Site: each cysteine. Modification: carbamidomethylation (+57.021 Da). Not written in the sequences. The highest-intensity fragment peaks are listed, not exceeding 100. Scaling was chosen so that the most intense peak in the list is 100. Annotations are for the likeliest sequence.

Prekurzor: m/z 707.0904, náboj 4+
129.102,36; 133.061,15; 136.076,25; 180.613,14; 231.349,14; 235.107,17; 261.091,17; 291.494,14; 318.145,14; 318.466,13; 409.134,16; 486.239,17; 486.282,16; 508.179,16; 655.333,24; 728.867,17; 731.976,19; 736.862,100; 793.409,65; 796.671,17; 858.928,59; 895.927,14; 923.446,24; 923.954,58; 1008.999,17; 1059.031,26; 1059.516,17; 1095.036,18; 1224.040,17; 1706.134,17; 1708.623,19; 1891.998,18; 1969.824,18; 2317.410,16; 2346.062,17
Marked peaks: 136.08 imm(Y); 655.33 y10(2+); 736.86 y11(2+); 793.41 y12(2+); 858.93 y13(2+); 923.45 y14(2+); 1059.03 y17(2+)
Likeliest peptide: DCKAYATGLEMLYNKMWQRYARG
Confidence in the match: 90%
Molecular formula: C124H189N35O35S3
Error: +2.7 ppm
Cleavages seen: 6 of 22
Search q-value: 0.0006
Stretches of unproven order: D1-A6, T7-L9, N14-G23

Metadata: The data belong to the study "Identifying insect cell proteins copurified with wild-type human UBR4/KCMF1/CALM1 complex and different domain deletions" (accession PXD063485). The sample was prepared from Trichoplusia ni. Human UBR4/KCMF1/CALM1 E4 ubiquitin ligase complexes (wild type and deletions of the KCMF1 ZZ-DZB domain, the UBR4 BS2 domain or the UBR4 UBL domain) were purified from insect cells. LC-MS identified insect proteins that copurify with the complexes, looking for proteins lost on domain deletion. Digests with three proteases were used to map the native N-termini of the copurified proteins. Each run is a combined search result covering several complex variants. Experimental condition: strain: High Five cells; material: purified recombinant human UBR4/KCMF1/CALM1 complex with copurified insect proteins; extract: HisTrap affinity and size-exclusion purification. Proteins were proteolysed with Asp-N. How were the spectra acquired? On Orbitrap Exploris 480, using HCD.